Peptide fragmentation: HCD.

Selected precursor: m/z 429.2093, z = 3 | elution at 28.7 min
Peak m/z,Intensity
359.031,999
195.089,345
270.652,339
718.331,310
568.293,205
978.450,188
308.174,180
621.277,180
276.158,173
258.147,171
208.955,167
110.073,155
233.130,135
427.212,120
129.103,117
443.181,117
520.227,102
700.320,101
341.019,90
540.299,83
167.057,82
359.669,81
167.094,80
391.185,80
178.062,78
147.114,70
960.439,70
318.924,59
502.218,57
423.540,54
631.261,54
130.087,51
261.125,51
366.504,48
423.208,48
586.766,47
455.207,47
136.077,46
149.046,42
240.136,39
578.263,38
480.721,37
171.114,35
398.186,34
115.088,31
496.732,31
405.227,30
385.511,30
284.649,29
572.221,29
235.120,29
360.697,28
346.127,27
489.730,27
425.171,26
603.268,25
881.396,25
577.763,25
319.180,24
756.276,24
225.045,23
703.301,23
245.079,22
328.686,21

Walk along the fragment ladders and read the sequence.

The 3+ precursor ion, m/z 429.2093, has neutral mass 1284.606 Da.

y ladder as read from the C-terminus, with water plus a proton (19.018) as the base:
y1 147.114: +128.096 = K
y2 276.158: +129.044 = E
y3 391.185: +115.027 = D
y4 520.227: +129.042 = E
y5 621.277: +101.050 = T
y6 718.331: +97.054 = P
y7 881.396: +163.065 = Y
y8 978.450: +97.054 = P
Subtract the last y ion from the whole peptide (MH+): 307.16 = a stretch that the mass alone does not identify

In the b series, reading runs from the N-terminus and begins at a proton (1.007):
b2 171.114: +170.107 = a gap that may be A + V, or G + L/I (this step gives no order)
b3 308.174: +137.060 = H
b4 405.227: +97.053 = P
b5 568.293: +163.066 = Y

From these steps alone: [gap 170.107]HPYPTEDEK.

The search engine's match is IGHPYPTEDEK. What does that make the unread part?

170.107: IG, 170.106 by calculation
Peptide mass: 1284.599 Da (calculated).

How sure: almost certain, 99%
Marked peaks: 110.073 -> H immonium | 129.103 -> y1-18 | 130.087 -> y1-17 | 136.077 -> Y immonium | 147.114 -> y1 | 167.094 -> int. GH-28 | 171.114 -> b2 | 195.089 -> int. GH | 233.130 -> int. PY-28 | 235.120 -> int. HP | 245.079 -> int. ED | 258.147 -> y2-18 | 261.125 -> int. PY | 276.158 -> y2 | 284.649 -> b5^2+ | 308.174 -> b3 | 346.127 -> int. TED | 359.669 -> y6^2+ | 391.185 -> y3 | 398.186 -> int. HPY | 405.227 -> b4 | 423.208 -> prec-18^3+ | 423.540 -> prec-18^3+ iso1 | 443.181 -> int. PTED | 455.207 -> int. GHPY | 480.721 -> y8-18^2+ | 489.730 -> y8^2+ | 496.732 -> b9-18^2+ | 502.218 -> y4-18 | 520.227 -> y4 | 540.299 -> a5 | 568.293 -> b5 | 572.221 -> int. PTEDE | 577.763 -> y10-18^2+ | 586.766 -> y10^2+ | 603.268 -> y5-18 | 621.277 -> y5 | 700.320 -> y6-18 | 703.301 -> int. PYPTED | 718.331 -> y6 | 881.396 -> y7 | 960.439 -> y8-18 | 978.450 -> y8